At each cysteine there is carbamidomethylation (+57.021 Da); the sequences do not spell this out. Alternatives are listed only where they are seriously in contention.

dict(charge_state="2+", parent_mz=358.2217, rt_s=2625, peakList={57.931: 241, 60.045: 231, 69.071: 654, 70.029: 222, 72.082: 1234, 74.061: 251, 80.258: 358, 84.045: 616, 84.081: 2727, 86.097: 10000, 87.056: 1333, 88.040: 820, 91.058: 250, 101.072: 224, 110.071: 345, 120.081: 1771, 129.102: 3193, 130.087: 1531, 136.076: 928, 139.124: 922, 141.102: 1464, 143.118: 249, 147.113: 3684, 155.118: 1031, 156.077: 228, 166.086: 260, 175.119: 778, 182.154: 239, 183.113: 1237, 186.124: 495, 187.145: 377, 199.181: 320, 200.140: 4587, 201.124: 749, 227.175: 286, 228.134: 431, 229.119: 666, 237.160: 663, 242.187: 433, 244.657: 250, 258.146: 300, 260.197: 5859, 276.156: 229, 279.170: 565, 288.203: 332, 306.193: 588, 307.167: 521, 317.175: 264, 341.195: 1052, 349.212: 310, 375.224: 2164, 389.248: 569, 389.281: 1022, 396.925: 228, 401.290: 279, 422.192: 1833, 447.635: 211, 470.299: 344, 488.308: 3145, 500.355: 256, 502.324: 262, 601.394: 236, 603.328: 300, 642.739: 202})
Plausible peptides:
1) GAVIVEK | very likely
PTMs: none | Calculated monoisotopic mass: 714.4276 Da | Error: +1.8 ppm | Bonds covered: 4 of 6 | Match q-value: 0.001 | Protein: N-terminal 7TM region of histidine kinase (SAMN04487977_104144, A0A1H9FTM4) | Measured neutral mass: 714.429 Da | Order not fixed by the main ion series: G1-V3
Peak assignments: imm(V) (72.08) | imm(E-H2O) (84.05) | imm(K-NH3) (84.08) | imm(L/I) (86.10) | a2 (101.07) | y1-H2O (129.10) | y1-NH3 (130.09) | y1 (147.11) | a3 (200.14) | internal VE-CO (201.12) | b3 (228.13) | internal VE (229.12) | y4(2+) (244.66) | y2-H2O (258.15) | y2 (276.16) | prec-H2O(2+) (349.21) | y3 (375.22) | y4-H2O (470.30) | y4 (488.31)

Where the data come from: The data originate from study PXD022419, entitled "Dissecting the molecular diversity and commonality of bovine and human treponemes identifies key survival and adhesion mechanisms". Cleaved with trypsin. Data were collected on Q Exactive.